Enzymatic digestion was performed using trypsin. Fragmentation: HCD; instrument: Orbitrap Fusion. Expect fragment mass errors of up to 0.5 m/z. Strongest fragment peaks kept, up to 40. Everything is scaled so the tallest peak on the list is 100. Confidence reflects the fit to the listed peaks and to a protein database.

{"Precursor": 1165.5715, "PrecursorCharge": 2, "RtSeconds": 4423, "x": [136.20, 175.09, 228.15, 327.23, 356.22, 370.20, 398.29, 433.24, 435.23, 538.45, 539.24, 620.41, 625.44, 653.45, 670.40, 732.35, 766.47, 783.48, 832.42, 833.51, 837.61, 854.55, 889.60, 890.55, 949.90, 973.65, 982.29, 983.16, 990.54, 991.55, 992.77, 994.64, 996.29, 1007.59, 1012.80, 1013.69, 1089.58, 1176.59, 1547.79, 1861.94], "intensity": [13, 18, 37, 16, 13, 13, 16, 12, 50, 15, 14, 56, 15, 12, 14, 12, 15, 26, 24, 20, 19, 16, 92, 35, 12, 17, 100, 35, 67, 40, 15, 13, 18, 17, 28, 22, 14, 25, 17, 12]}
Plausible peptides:
#1 LNVAASNLANADSVTGPDGQPYR, confident, 99%
PTMs: none | Molecular formula: C98H156N30O36 | Calculated mass: 2329.1299 Da
Labelled peaks:
- y8, 889.60
- y9, 990.54
- y5, 620.41
- y3, 435.23
- y9+i, 991.55
- b2, 228.15
- y8+i, 890.55
- b8, 783.48
- y11, 1176.59
- y7, 832.42
- b9-NH3, 837.61
- y1, 175.09
- y15, 1547.79
- b9, 854.55
- b4, 398.29
- b3, 327.23
- b6-H2O, 538.45
- b8-NH3, 766.47
- b7, 670.40
- y10, 1089.58
- a4, 370.20
- immonium Y, 136.20
- b7-NH3, 653.45
- y18, 1861.94